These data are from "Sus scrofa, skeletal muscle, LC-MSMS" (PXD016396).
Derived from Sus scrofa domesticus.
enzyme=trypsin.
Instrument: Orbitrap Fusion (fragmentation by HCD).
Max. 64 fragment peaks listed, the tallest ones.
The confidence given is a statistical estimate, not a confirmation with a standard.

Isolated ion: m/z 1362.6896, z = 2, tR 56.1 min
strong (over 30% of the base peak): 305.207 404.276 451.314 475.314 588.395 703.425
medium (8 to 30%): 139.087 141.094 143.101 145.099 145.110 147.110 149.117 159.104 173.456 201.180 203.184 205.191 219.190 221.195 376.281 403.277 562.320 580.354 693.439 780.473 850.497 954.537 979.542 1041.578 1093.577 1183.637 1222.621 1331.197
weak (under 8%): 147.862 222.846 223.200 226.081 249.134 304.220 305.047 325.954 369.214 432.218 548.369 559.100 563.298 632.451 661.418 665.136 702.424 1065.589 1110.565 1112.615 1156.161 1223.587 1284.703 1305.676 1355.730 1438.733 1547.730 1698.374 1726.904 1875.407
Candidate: (+304.21)-VALDFENEM(+15.99)ATAASSSSLEK(+304.21)
Conf.: confident
Calculated monoisotopic mass: 2723.3785 Da; Precursor error: -5.1 ppm; Backbone bonds with an ion: 18 of 19; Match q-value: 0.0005; Neutral mass: 2723.365 Da
Peak labels:
376.281	a1
404.276	b1
451.314	y1
475.314	b2
580.354	y2
588.395	b3
693.439	y3
703.425	b4
780.473	y4
850.497	b5
954.537	y6
979.542	b6
1041.578	y7
1065.589	a7
1093.577	b7
1112.615	y8
1183.637	y9
1222.621	b8
1284.703	y10
1355.730	y11